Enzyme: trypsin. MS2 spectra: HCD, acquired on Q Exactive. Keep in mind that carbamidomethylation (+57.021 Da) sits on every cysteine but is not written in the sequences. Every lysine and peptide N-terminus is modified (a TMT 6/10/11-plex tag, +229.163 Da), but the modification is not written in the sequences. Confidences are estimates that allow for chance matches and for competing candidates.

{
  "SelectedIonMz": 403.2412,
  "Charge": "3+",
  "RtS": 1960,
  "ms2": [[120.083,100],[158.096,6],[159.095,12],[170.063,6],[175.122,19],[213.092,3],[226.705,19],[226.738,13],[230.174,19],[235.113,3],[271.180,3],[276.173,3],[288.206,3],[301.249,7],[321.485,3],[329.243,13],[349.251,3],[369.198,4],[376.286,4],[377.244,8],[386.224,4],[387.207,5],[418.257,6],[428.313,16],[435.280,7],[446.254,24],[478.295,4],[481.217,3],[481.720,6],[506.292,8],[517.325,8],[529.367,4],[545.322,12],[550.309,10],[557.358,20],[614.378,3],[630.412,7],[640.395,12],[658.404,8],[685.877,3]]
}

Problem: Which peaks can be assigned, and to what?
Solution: 175.122: y1, 288.206: y2, 435.280: y3, 550.309: y4, 446.254: b2, 545.322: b3, 658.404: b4, 158.096: y1-NH3, 271.180: y2-NH3, 640.395: b4-H2O, 418.257: a2, 517.325: a3, 630.412: a4, 120.083: imm. F, 230.174: intact tag

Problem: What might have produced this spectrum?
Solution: SEVLDFIR (high)

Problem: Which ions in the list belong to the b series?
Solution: b2, b3 and b4.

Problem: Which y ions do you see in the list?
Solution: y1, y2, y3 and y4.